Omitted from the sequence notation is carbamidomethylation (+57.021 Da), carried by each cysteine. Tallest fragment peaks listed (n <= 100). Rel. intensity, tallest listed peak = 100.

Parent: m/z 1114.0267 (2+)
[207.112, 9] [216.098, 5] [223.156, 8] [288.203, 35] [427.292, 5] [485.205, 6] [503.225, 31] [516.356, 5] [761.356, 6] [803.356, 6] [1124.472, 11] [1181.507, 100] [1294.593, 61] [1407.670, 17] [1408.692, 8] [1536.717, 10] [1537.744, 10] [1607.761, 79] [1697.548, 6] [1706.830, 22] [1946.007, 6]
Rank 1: SFNTAVAEILGSEFNEDDLR
Estimated confidence: 0.90
Formula: C96H147N25O36
Monoisotopic mass: 2226.0441 Da
Precursor error: -2.3 ppm
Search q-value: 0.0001
Protein: ABC uptake transporter, substrate-binding protein (NVIE_028050, A0A060HUG7)
Residues: 273-292
Species: Nitrososphaera viennensis
Residues whose order the peaks leave open: S1-A5, S12-F14, N15-D18, L19-R20
Annotated peaks: 288.203 y2, 761.356 y6, 1124.472 y9, 1181.507 y10, 1294.593 y11, 1407.670 y12, 1536.717 y13, 1607.761 y14, 1706.830 y15, 503.225 b5-H2O, 803.356 b8-NH3, 207.112 a2, 216.098 NT internal

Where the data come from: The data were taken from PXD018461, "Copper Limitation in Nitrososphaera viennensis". Sample: Nitrososphaera viennensis EN76. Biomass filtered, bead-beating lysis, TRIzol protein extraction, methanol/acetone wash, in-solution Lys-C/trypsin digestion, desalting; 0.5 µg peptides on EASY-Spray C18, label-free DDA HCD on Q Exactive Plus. Sample conditions: strain: EN76; material: cells; treatment: copper limitation (TETA chelator); time: 13 days; extract: TRIzol protein extract. The proteins were cleaved with trypsin. MS used: Q Exactive Plus. Note that fragments of known charge are reported as if singly charged.